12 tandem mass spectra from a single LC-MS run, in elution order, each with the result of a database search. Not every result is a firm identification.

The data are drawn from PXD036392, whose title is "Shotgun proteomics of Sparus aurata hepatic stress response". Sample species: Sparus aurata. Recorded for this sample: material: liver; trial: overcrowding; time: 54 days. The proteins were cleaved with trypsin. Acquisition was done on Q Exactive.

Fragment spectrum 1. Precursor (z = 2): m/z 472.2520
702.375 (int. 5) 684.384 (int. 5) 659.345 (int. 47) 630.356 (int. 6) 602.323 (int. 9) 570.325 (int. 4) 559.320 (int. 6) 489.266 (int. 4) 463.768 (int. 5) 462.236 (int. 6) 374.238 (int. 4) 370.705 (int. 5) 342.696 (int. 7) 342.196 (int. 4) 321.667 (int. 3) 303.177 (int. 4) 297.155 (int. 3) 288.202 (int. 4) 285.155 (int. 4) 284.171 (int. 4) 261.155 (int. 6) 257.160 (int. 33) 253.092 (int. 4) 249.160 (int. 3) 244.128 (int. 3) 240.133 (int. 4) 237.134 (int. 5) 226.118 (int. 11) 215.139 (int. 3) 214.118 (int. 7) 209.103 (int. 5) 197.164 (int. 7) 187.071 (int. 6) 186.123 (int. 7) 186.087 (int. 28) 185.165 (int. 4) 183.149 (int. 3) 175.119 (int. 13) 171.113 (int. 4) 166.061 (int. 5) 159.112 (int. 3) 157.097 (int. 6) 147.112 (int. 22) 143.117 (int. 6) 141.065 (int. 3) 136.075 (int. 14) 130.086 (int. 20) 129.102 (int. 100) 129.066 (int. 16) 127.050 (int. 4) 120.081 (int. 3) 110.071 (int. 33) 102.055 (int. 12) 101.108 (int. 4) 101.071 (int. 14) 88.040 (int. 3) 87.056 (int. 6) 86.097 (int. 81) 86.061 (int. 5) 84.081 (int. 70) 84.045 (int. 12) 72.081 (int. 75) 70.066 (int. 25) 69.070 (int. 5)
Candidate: AGGVGEGLQR
P(correct): 0.75
Annotation: 72.081 -> Imm-V | 84.045 -> Imm-E-H2O | 86.097 -> Imm-L/I | 101.071 -> a2+ | 102.055 -> Imm-E | 129.066 -> b2+ | 175.119 -> y1+ | 186.087 -> b3+ | 214.118 -> internal GGV | 257.160 -> a4+ | 285.155 -> b4+ | 303.177 -> y2+ | 321.667 -> y6-NH3++ | 370.705 -> y7-H2O++ | 602.323 -> y5+ | 659.345 -> y6+

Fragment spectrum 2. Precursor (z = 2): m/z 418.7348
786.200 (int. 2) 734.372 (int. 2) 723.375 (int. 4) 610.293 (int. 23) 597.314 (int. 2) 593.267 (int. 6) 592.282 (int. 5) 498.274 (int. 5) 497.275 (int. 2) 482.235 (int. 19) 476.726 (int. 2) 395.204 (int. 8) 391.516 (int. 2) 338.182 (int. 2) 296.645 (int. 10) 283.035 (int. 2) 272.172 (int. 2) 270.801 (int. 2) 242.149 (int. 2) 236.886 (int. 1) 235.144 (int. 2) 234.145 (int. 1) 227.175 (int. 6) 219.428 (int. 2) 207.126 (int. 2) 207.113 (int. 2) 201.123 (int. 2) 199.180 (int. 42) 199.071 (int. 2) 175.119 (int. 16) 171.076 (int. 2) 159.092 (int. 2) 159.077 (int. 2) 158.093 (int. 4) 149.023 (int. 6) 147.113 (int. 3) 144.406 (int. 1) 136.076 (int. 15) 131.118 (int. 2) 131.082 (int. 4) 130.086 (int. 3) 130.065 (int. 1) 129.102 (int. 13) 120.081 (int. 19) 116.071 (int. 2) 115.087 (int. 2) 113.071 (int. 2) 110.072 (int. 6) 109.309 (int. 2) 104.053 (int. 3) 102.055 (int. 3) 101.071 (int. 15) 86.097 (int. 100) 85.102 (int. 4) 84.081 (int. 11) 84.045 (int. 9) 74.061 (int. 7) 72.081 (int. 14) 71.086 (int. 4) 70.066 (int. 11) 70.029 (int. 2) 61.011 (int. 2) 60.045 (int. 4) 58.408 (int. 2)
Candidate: LLQSGYR
P(correct): 0.95
Precursor error: -0.2 ppm
Annotation: 60.045 -> Imm-S | 84.045 -> Imm-Q-NH3 | 86.097 -> Imm-L/I | 101.071 -> Imm-Q | 136.076 -> Imm-Y | 158.093 -> y1-NH3+ | 175.119 -> y1+ | 199.180 -> a2+ | 227.175 -> b2+ | 242.149 -> internal LQ | 296.645 -> y5-H2O++ | 338.182 -> y2+ | 395.204 -> y3+ | 482.235 -> y4+ | 592.282 -> y5-H2O+ | 593.267 -> y5-NH3+ | 610.293 -> y5+ | 723.375 -> y6+

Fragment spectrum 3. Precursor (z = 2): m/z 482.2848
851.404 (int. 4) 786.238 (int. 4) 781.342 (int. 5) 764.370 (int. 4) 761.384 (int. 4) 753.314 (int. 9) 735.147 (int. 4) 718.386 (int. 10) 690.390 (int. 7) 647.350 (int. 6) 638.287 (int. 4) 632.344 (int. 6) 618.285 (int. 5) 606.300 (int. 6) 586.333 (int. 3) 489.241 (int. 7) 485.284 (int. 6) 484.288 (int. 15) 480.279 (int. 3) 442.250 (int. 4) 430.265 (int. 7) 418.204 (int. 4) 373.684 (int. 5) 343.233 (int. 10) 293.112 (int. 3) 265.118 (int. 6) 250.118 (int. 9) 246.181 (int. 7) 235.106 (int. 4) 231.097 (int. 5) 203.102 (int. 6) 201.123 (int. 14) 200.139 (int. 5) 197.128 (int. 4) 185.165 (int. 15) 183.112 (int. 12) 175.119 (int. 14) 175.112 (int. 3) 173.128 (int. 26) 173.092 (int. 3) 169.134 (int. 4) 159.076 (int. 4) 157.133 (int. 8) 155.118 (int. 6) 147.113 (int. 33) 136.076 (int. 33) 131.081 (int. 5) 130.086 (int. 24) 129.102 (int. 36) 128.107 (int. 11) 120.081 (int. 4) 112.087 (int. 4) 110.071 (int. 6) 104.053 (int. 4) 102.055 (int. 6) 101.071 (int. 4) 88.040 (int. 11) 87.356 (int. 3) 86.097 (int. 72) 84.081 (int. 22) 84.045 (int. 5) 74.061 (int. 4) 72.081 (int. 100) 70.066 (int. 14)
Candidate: RVIDYAVK
P(correct): 0.45
Annotation: 72.081 -> Imm-V | 84.081 -> Imm-K-NH3 | 86.097 -> Imm-L/I | 88.040 -> Imm-D | 112.087 -> Imm-R-NH3 | 129.102 -> y1-H2O+ | 130.086 -> y1-NH3+ | 136.076 -> Imm-Y | 147.113 -> y1+ | 235.106 -> internal YA | 246.181 -> y2+ | 480.279 -> y4+ | 484.288 -> b4+ | 647.350 -> b5+ | 690.390 -> a6+ | 718.386 -> b6+

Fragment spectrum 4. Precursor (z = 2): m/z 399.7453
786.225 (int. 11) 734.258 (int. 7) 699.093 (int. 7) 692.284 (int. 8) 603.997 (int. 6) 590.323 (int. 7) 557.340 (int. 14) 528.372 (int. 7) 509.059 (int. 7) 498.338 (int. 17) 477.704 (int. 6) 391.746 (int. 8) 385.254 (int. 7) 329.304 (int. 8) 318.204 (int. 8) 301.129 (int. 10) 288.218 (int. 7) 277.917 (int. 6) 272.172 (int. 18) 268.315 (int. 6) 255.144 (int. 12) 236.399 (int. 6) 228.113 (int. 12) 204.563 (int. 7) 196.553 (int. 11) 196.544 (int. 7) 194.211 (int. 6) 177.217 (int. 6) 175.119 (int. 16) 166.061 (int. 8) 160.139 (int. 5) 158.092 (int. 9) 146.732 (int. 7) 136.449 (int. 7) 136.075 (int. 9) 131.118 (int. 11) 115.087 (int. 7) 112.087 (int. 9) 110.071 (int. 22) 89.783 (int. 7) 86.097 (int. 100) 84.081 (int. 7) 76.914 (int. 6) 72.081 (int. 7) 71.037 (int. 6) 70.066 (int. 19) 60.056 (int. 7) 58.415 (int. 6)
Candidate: LQTALPR
P(correct): 0.60
Annotation: 70.066 -> Imm-P | 86.097 -> Imm-L/I | 112.087 -> Imm-R-NH3 | 158.092 -> y1-NH3+ | 175.119 -> y1+ | 255.144 -> y2-NH3+ | 272.172 -> y2+ | 385.254 -> y3+ | 557.340 -> y5+

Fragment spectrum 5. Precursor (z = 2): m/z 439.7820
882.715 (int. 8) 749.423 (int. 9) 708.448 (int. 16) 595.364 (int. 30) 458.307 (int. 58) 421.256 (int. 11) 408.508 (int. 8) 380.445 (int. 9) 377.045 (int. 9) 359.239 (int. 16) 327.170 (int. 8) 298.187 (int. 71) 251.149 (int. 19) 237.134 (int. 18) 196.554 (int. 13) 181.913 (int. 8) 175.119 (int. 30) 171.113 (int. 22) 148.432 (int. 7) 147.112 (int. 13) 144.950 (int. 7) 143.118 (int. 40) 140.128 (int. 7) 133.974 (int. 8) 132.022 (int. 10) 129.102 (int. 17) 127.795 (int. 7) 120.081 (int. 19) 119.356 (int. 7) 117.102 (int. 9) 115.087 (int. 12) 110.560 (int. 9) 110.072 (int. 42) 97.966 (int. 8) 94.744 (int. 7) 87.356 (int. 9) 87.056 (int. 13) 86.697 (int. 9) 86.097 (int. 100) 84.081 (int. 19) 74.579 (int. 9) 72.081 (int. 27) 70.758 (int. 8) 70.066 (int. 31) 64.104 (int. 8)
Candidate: AVLHVALR
P(correct): 0.85
Precursor error: -0.4 ppm
Annotation: 72.081 -> Imm-V | 86.097 -> Imm-L/I | 110.072 -> Imm-H | 143.118 -> a2+ | 171.113 -> b2+ | 175.119 -> y1+ | 237.134 -> internal HV | 251.149 -> internal LH | 298.187 -> y5++ | 359.239 -> y3+ | 421.256 -> b4+ | 458.307 -> y4+ | 595.364 -> y5+ | 708.448 -> y6+

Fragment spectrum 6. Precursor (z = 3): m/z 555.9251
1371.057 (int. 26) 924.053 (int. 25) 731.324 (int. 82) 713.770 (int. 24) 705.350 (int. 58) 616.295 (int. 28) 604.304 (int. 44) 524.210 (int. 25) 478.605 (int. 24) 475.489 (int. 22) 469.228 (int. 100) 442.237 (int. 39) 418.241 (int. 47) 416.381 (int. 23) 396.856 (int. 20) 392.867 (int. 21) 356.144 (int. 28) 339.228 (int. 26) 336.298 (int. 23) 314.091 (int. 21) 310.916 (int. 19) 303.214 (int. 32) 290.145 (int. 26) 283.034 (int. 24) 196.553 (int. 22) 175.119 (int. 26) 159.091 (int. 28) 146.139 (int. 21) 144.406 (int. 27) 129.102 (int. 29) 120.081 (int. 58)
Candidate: unassigned

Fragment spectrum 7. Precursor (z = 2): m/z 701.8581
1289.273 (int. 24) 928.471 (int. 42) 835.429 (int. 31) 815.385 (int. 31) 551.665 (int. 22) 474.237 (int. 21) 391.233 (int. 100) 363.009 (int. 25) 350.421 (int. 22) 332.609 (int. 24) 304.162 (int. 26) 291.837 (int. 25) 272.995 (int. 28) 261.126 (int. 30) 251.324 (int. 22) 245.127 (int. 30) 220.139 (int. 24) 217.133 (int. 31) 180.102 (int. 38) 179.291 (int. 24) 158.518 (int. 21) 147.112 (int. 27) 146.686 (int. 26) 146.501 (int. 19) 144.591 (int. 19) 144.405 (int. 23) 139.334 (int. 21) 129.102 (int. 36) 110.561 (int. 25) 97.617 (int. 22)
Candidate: no peptide assigned

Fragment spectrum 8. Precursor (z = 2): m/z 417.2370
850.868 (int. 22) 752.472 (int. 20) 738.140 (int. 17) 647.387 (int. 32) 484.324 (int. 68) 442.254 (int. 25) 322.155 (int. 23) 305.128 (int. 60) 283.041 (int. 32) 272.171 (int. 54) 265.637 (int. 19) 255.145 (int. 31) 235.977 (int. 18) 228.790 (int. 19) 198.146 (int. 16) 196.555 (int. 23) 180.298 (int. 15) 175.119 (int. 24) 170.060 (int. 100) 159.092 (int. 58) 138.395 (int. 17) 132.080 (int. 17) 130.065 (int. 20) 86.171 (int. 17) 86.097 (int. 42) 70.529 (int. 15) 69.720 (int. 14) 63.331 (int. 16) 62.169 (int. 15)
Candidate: no confident match

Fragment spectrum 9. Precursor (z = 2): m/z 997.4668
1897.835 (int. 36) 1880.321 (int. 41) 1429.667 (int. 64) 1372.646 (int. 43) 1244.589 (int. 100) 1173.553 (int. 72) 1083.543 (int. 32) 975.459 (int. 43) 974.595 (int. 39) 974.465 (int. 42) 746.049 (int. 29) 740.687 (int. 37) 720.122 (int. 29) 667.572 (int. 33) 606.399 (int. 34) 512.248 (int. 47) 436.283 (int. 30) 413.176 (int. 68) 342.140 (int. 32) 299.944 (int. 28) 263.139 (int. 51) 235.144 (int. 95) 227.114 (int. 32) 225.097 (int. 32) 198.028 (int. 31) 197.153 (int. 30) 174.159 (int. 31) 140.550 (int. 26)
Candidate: not identified

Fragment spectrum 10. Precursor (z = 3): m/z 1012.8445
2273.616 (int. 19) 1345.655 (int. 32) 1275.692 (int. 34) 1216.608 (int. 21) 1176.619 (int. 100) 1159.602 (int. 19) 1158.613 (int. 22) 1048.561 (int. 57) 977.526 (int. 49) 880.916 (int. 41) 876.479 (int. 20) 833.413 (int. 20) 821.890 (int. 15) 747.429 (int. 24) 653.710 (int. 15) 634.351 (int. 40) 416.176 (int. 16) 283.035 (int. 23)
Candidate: unknown

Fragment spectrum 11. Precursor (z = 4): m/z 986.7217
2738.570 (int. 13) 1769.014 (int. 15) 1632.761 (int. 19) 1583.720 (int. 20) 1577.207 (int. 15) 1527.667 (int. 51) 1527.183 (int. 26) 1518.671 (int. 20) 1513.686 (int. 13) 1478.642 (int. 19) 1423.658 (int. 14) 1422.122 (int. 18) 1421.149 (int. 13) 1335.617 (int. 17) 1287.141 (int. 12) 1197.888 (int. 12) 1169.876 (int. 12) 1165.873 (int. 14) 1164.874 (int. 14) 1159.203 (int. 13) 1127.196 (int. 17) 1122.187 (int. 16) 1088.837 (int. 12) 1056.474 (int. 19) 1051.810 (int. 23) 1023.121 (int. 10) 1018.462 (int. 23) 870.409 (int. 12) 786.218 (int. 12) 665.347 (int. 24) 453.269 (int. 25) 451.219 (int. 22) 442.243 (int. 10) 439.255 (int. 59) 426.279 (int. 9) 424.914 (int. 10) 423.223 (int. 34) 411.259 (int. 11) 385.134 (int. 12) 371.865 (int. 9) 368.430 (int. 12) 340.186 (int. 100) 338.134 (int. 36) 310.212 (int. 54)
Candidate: unassigned

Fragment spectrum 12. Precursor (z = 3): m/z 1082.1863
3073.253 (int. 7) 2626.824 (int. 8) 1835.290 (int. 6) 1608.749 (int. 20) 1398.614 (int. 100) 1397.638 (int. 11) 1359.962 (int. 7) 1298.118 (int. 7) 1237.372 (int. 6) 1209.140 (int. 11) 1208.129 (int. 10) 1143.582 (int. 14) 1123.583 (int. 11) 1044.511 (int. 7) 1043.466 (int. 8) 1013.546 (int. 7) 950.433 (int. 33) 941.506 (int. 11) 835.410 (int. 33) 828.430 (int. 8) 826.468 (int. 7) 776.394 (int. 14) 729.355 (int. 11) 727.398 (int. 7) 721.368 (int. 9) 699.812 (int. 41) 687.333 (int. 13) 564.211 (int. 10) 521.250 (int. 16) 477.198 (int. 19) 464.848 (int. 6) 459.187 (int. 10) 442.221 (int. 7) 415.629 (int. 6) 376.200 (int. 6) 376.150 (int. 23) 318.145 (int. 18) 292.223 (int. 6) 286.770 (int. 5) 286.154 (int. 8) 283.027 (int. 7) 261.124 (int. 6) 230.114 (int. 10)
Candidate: unknown